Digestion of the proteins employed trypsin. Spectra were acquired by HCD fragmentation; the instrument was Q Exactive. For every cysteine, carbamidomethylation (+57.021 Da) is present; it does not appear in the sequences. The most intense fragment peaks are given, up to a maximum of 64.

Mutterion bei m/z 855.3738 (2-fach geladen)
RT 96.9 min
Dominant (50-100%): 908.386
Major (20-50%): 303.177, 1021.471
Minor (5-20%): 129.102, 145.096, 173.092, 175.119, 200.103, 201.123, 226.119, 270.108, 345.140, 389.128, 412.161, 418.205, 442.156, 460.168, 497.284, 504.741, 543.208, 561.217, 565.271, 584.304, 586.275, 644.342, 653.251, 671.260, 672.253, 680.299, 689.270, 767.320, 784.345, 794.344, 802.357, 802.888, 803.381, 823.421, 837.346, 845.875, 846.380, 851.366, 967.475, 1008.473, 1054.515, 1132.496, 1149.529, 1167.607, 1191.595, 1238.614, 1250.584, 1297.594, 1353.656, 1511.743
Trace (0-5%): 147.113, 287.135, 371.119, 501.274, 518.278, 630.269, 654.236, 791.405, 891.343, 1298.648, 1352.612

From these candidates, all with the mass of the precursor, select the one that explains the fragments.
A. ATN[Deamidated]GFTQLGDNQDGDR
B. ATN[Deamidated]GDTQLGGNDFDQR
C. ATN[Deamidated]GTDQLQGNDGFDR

Answer: B
b and y ions that find a matching peak: 3 for A, 17 for B and 9 for C.

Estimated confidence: high
Fragment ions:
908.39 y8
1021.47 y9
303.18 y2
851.37 y7
175.12 y1
1149.53 y10
1250.58 y11
802.36 b8
680.30 y5
460.17 b5
671.26 b7-H2O
784.35 b8-H2O
565.27 y4
561.22 b6
389.13 internal TN[Deamidated]GD
173.09 b2
794.34 y6
543.21 b6-H2O
418.21 y3
345.14 b4
689.27 b7
1132.50 y10-NH3
442.16 b5-H2O
270.11 b3-H2O
145.10 a2
672.25 b7-NH3